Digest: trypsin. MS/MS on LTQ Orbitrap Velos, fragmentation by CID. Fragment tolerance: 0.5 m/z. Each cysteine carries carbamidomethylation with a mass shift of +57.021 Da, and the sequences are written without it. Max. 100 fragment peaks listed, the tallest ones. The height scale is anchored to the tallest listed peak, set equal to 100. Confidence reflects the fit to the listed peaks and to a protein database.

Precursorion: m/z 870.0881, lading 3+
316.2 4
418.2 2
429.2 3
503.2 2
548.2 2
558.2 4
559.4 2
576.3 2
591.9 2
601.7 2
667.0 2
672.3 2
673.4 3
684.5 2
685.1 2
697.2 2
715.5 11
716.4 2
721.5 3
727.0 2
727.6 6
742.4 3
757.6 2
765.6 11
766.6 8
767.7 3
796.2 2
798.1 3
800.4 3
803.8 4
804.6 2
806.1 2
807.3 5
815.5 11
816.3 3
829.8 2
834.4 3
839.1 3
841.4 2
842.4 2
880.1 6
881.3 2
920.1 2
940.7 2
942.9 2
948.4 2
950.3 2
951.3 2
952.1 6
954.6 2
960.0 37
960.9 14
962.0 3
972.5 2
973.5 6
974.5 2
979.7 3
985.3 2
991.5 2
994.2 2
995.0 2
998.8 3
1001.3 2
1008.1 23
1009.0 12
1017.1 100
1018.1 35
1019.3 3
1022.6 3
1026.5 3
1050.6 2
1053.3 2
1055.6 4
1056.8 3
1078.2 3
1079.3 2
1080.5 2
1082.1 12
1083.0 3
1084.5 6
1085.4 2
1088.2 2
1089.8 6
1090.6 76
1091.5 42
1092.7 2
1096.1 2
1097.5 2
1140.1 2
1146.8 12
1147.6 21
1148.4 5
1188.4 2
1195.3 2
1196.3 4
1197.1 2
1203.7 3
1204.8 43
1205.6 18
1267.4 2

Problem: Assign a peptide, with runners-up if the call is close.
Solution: SLDLFNCEVTNLNDYR[Label:13C(6)15N(4)]ENVFK[Label:13C(6)15N(2)]
Assignment confidence: secure

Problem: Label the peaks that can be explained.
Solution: b3 at 316.2, b4 at 429.2, b5 at 576.3, y11++ at 715.5, y13++ at 815.5, y14++ at 880.1, y15++ at 960.0, y7 at 973.5, y7 13C at 974.5, y16-H2O++ at 1008.1, y16++ at 1017.1, y17++ at 1090.6, y18++ at 1146.8, y19++ at 1204.8

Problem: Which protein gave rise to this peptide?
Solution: Acidic leucine-rich nuclear phosphoprotein 32 family member A (ANP32A, P39687), residues 117 to 137.

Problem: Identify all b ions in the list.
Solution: b3, b4 and b5.

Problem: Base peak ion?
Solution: What appears at m/z 1017.1 is y16++, namely the last 16 residues (NCEVTNLNDYRENVFK), charge 2+.

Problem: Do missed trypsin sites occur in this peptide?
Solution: Zero.